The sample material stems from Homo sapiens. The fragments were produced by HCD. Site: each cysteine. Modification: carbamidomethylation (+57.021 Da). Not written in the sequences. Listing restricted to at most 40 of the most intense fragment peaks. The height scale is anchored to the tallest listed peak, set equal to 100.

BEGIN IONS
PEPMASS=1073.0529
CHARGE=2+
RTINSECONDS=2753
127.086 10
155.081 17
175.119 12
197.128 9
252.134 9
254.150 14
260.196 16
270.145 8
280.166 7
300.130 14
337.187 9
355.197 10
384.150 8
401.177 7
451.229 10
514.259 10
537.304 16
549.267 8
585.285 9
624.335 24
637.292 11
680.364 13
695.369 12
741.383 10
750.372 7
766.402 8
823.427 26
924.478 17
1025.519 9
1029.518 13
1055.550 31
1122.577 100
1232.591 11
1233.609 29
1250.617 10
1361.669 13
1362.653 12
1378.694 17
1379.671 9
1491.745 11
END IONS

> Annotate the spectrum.
y12+ at 1122.577; y13-NH3+ at 1233.609; y9+ at 823.427; y6+ at 624.335; y14+ at 1378.694; b2+ at 155.081; y10+ at 924.478; y5+ at 537.304; y2+ at 260.196; b3+ at 254.150; int NGQ at 300.130; b14-H2O+ at 1361.669; y7+ at 695.369; b14-NH3+ at 1362.653; b7-NH3+ at 637.292; a2+ at 127.086; b4+ at 355.197; b5-H2O+ at 451.229; b4-H2O+ at 337.187; int PV at 197.128; y11+ at 1025.519; y8+ at 766.402; int TNGQ at 401.177; b8-NH3+ at 750.372

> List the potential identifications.
#1 GPVTNGQLQQPTTGAASGGYIK, probability 0.99

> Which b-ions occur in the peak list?
b2, b3 and b4.

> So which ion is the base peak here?
What appears at m/z 1122.577 is y12+, namely the last 12 residues (PTTGAASGGYIK), charge 1+.

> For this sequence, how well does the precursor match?
Calculation gives m/z 1073.0504, hence an error of +2.4 ppm.